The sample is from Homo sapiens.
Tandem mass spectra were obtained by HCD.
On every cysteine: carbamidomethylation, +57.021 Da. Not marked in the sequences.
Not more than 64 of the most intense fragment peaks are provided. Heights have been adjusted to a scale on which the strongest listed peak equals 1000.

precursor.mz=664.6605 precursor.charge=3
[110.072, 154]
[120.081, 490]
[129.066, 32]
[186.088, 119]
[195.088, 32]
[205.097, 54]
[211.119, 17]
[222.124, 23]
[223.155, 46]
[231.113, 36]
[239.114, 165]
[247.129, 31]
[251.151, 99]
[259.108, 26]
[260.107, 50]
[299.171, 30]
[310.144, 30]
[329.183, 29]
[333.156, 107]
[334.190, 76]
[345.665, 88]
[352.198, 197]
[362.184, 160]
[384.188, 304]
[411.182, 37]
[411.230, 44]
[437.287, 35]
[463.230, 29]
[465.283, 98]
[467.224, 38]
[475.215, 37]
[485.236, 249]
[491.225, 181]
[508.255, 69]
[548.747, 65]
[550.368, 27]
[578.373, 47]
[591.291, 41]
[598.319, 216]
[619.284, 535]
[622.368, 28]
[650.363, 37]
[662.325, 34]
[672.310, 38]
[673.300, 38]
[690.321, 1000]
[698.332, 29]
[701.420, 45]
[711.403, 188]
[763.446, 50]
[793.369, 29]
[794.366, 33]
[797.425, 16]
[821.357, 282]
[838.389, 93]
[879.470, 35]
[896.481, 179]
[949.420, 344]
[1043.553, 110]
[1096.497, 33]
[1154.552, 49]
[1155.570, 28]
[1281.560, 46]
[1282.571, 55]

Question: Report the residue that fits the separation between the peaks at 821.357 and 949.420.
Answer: For a gap of 128.063, the match is glutamine (Q), with residue mass 128.059.

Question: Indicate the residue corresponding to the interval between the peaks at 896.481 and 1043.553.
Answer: gap=147.072; residue=phenylalanine (F); residue mass=147.068

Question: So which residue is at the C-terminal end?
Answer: D = aspartate.

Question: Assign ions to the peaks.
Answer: 110.072 imm(H), 120.081 imm(F), 186.088 internal GQ, 205.097 internal FG, 211.119 internal TH-CO, 223.155 internal LH-CO, 239.114 internal TH, 247.129 y2+, 251.151 internal LH, 260.107 internal MQ, 299.171 internal GQL, 310.144 b5++, 333.156 internal QFG, 334.190 a3+, 345.665 b6++, 352.198 internal LTH, 362.184 b3+, 384.188 y3+, 411.182 b7++, 411.230 y7-H2O++, 463.230 a4+, 465.283 internal LLTH, 467.224 y4-H2O+, 475.215 b8++, 485.236 y4+, 491.225 b4+, 508.255 internal LHEQ, 548.747 b9++, 591.291 a5+, 598.319 y5+, 619.284 b5+, 662.325 a6+, 672.310 b6-H2O+, 673.300 b6-NH3+, 690.321 b6+, 711.403 y6+, 793.369 a7+, 821.357 b7+, 896.481 y8+, 949.420 b8+, 1043.553 y9+, 1096.497 b9+, 1281.560 b11+, 1282.571 b11+ M+1

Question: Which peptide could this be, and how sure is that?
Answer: (pyro)-QLHEQAMQFGQLLTHLD 99%

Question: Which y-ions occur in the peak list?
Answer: y2, y3, y4, y5, y6, y8 and y9.